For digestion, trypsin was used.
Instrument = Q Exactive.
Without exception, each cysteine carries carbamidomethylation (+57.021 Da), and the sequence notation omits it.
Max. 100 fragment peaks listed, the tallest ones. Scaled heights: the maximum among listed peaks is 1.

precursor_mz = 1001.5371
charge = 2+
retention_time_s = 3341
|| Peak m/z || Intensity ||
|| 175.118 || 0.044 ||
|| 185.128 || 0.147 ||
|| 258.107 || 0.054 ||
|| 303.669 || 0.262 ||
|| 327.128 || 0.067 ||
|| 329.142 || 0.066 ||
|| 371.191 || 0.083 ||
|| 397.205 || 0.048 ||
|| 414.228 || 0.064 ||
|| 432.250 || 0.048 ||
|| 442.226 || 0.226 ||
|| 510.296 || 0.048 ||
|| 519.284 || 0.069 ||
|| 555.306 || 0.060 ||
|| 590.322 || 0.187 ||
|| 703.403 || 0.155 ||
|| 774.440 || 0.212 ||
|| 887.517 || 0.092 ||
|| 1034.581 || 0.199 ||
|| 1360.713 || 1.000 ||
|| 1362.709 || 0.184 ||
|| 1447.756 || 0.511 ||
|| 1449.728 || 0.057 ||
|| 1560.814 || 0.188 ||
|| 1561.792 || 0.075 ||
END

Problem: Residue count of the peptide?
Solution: 20 residues.

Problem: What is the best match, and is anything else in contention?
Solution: LAAGELSPNDFLALASGLSR (confidence 99%)

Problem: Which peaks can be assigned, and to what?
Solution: y1 (175.12), y4 (432.25), y5 (519.28), y6 (590.32), y7 (703.40), y8 (774.44), y9 (887.52), y10 (1034.58), y13 (1360.71), y14 (1447.76), y15 (1560.81), b2 (185.13), b5 (442.23), b6 (555.31), a5 (414.23), AGE internal (258.11), PND internal (327.13), AAGE internal (329.14), AGEL internal (371.19)

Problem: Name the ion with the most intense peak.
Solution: Peak at m/z 1360.713, assigned y13: the last 13 residues (PNDFLALASGLSR), charge 1+.

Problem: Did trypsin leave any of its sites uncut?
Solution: There are none.